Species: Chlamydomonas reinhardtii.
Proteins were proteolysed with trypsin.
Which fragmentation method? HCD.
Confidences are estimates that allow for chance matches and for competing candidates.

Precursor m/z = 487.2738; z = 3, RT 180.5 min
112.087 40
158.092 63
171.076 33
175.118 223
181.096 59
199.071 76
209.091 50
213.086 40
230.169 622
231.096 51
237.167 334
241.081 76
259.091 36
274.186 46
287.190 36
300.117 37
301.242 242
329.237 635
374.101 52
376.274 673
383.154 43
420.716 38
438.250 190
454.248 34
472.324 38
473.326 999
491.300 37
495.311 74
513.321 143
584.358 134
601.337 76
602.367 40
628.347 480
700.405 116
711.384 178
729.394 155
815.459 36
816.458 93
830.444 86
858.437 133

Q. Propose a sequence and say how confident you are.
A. (tmt)-VPSDTEEPK(tmt)
Conf.: 99%

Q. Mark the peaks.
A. 213.086 -> internal TE-18, 230.169 -> whole tag, 231.096 -> internal TE, 237.167 -> y2^2+, 241.081 -> internal EE-18, 259.091 -> internal EE, 300.117 -> internal PSD, 301.242 -> a1, 329.237 -> b1, 376.274 -> y1, 473.326 -> y2, 495.311 -> b3-18, 513.321 -> b3, 584.358 -> y3-18, 602.367 -> y3, 628.347 -> b4, 711.384 -> b5-18, 729.394 -> b5, 830.444 -> a6, 858.437 -> b6

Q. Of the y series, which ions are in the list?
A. y1, y2 and y3.

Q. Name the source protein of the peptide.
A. Uncharacterized protein (CHLRE_01g025400v5, A0A2K3E6E5), residues 608 to 616.

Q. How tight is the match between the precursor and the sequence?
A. Theoretical m/z 487.2730; mass error +1.6 ppm.

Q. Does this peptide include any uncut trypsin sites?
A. Count: 0.